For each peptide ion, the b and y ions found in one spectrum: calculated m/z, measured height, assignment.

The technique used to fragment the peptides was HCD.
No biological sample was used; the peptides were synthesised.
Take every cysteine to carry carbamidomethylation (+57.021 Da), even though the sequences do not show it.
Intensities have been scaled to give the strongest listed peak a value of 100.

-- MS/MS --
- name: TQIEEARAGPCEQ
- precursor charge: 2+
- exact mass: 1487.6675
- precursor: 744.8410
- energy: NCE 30
idx|ProductMz|height|annotation
1|230.1135|100.0|b2
2|1259.5685|55.0|y11
3|1146.4844|50.0|y10
4|888.3992|26.0|y8
5|1017.4418|24.0|y9
6|147.0764|16.0|y1
7|956.4796|15.0|b9
8|343.1976|14.0|b3
9|817.3621|13.0|y7
10|533.2025|11.0|y4
11|828.4210|11.0|b7
12|899.4581|7.0|b8
13|590.2239|5.0|y5
14|661.2610|5.0|y6
15|276.1190|4.0|y2
16|472.2402|4.0|b4
17|1213.5630|4.0|b11
18|1342.6056|4.0|b12
19|607.2852|3.0|b11^2

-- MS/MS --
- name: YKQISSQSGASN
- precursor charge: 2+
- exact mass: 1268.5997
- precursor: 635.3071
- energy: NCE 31
idx|ProductMz|height|annotation
1|220.0928|100.0|y2
2|133.0608|73.0|y1
3|420.2242|54.0|b3
4|292.1656|50.0|b2
5|533.3082|50.0|b4
6|1050.5215|44.0|b10
7|435.1834|25.0|y5
8|979.4843|25.0|b9
9|835.4308|21.0|b7
10|922.4629|16.0|b8
11|620.3402|14.0|b5
12|1137.5535|11.0|b11
13|563.2420|9.0|y6
14|650.2740|9.0|y7
15|737.3060|9.0|y8
16|291.1299|7.0|y3
17|707.3723|7.0|b6
18|348.1514|6.0|y4
19|490.2458|6.0|b9^2
20|1106.5437|4.0|y11

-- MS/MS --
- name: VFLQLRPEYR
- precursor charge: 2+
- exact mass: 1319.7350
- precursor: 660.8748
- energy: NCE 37
idx|ProductMz|height|annotation
1|175.1190|100.0|y1
2|338.1823|96.0|y2
3|247.1441|64.0|b2
4|564.2776|49.0|y4
5|983.5673|48.0|b8
6|611.3406|17.0|y9^2
7|757.4719|13.0|b6
8|360.2282|9.0|b3
9|537.8063|8.0|y8^2
10|854.5247|7.0|b7

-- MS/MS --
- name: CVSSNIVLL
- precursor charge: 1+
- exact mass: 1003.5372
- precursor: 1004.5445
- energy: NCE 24
idx|ProductMz|height|annotation
1|760.3658|100.0|b7
2|661.2974|98.0|b6
3|873.4499|68.0|b8
4|548.2133|19.0|b5
5|347.1384|5.0|b3
6|260.1064|4.0|b2
7|745.4454|4.0|y7
8|434.1704|2.0|b4
9|571.3813|2.0|y5
10|658.4134|2.0|y6

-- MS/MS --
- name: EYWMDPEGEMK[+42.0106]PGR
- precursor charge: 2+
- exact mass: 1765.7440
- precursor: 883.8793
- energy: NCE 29
idx|ProductMz|height|annotation
1|1042.4987|100.0|y9
2|329.1932|33.0|y3
3|1157.5255|33.0|y10
4|1288.5660|20.0|y11
5|479.1925|15.0|b3
6|816.4033|13.0|y7
7|293.1132|12.0|b2
8|521.7529|10.0|y9^2
9|630.3392|7.0|y5
10|499.2987|6.0|y4
11|945.4459|6.0|y8
12|1474.6454|3.0|y12
13|175.1190|2.0|y1
14|579.2664|2.0|y10^2
15|737.8263|2.0|y12^2
16|759.3818|2.0|y6
17|610.2330|1.0|b4

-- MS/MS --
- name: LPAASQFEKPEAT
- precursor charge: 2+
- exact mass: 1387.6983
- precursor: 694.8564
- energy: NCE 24
idx|ProductMz|height|annotation
1|638.3144|100.0|y12^2
2|417.1980|51.0|y4
3|635.3273|50.0|b12^2
4|1036.4945|28.0|y9
5|282.1812|27.0|b3
6|353.2183|27.0|b4
7|211.1441|25.0|b2
8|1178.5688|24.0|y11
9|545.2930|23.0|y5
10|821.4039|20.0|y7
11|972.5149|20.0|b9
12|1107.5317|18.0|y10
13|599.8088|15.0|b11^2
14|568.3090|14.0|b6
15|844.4199|14.0|b8
16|674.3356|12.0|y6
17|715.3774|12.0|b7
18|949.4625|11.0|y8
19|440.2504|10.0|b5
20|120.0655|8.0|y1
21|1275.6216|8.0|y12
22|191.1026|7.0|y2
23|535.2875|4.0|b10^2

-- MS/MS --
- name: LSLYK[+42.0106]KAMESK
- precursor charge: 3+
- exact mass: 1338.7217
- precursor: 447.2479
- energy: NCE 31
idx|ProductMz|height|annotation
1|613.8261|100.0|y10^2
2|513.7681|99.0|y8^2
3|234.1448|67.0|y2
4|693.3600|66.0|y6
5|863.4655|53.0|y7
6|565.2650|50.0|y5
7|570.3101|48.0|y9^2
8|1026.5288|45.0|y8
9|201.1234|41.0|b2
10|432.2364|29.0|y7^2
11|494.2279|21.0|y4
12|147.1128|20.0|y1
13|363.1874|10.0|y3

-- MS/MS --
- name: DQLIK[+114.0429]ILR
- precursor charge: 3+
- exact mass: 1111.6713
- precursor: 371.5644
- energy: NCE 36
idx|ProductMz|height|annotation
1|401.2871|100.0|y3
2|175.1190|85.0|y1
3|288.2030|81.0|y2
4|244.0928|80.0|b2
5|643.4250|49.0|y4
6|756.5090|21.0|y5
7|357.1768|12.0|b3